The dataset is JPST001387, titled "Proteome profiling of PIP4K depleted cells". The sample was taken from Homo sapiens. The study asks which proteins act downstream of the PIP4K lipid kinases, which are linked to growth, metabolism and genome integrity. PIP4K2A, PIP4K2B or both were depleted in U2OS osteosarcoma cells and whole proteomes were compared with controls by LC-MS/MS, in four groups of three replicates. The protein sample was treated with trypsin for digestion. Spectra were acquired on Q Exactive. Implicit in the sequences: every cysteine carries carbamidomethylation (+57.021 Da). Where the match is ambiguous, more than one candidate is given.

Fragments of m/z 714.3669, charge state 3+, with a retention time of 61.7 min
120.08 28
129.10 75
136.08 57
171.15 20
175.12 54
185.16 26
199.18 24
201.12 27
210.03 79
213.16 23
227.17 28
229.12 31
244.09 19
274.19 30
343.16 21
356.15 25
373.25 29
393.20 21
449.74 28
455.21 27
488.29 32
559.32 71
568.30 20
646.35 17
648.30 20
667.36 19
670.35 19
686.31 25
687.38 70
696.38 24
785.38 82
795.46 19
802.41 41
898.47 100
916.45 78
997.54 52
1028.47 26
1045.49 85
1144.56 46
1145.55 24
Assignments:
* 175.12 = y(1)
* 274.19 = y(2)
* 373.25 = y(3)
* 559.32 = y(5)
* 687.38 = y(6)
* 802.41 = y(7)
* 916.45 = y(8)
* 1045.49 = y(9)
* 1144.56 = y(10)
* 686.31 = b(6)
* 785.38 = b(7)
* 393.20 = b(7)(2+)
* 898.47 = b(8)
* 449.74 = b(8)(2+)
* 997.54 = b(9)
* 670.35 = b(12)(2+)
* 1028.47 = y(9)-NH3
* 185.16 = int. VL-CO
* 201.12 = int. EV-CO
* 213.16 = int. VL
* 229.12 = int. EV
* 244.09 = int. EN
* 343.16 = int. VEN
* 356.15 = int. PEE
* 455.21 = int. PEEV
* 568.30 = int. PEEVL
* 667.36 = int. PEEVLV
Best hit: MAKPEEVLVVENDQGEVVR
Confidence: secure, 99%
Close rivals: nothing close
Formula: C91H153N25O32S
Share of listed intensity explained: 71%
Protein match: Exportin-1 (XPO1, O14980)